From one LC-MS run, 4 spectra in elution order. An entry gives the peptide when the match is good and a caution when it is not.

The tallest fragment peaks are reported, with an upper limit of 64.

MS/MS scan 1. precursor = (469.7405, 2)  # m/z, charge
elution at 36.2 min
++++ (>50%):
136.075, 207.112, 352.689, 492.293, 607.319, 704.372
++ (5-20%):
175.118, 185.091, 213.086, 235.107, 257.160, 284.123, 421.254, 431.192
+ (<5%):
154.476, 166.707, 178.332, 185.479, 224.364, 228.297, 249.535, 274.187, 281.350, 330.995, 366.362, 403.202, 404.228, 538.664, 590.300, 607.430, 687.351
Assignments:
136.075: imm Y
175.118: y1
185.091: internal PD-CO
207.112: a2
213.086: internal PD
235.107: b2
257.160: y2-NH3
274.187: y2
284.123: internal PDA
352.689: y6++
404.228: y3-NH3
421.254: y3
431.192: internal PDAF
492.293: y4
607.319: y5
687.351: y6-NH3
704.372: y6
Best hit: AYPDAFVR (0.98)
Calculated mass: 937.4658 Da | Matched intensity: 92% | Observed mass: 937.466 Da

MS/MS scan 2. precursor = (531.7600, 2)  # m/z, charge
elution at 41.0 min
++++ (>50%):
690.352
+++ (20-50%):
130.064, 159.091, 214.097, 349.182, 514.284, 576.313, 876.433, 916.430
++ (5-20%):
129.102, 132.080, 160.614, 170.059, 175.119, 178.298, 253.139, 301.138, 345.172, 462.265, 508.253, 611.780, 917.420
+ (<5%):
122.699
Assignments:
159.091: imm W
175.119: y1
345.172: a2
349.182: y3
462.265: y4
576.313: y5
690.352: y6
876.433: y7
Best hit: WWNNISSR (0.98)
Calculated mass: 1061.5043 Da | Matched intensity: 56% | Observed mass: 1061.505 Da

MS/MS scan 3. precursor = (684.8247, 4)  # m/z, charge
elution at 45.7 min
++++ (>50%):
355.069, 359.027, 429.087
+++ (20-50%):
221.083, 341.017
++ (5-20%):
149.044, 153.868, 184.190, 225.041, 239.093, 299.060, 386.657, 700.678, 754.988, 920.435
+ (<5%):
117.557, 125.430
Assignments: none
Best hit: unidentified
Observed mass: 2735.270 Da

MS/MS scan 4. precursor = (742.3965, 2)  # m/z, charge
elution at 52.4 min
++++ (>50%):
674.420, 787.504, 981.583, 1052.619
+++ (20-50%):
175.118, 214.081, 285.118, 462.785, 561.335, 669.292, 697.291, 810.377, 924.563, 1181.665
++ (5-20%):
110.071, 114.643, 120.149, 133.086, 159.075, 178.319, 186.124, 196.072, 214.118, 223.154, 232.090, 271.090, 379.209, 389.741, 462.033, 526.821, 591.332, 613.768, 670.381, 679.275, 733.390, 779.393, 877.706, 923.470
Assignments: none
Best hit: no reliable match
Observed mass: 1482.778 Da

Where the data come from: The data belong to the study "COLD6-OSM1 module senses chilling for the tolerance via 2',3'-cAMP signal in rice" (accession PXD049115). Origin (species): Oryza sativa. Three-leaf seedlings chilled at 4 °C for 1 h; total protein extracted, pre-cleared on protein A/G beads, immunoprecipitated with anti-GFP antibody, separated by SDS-PAGE; analysed on an Orbitrap Fusion Lumos. Enzyme used for proteolysis: trypsin. Recorded with HCD fragmentation (instrument: Orbitrap Fusion Lumos).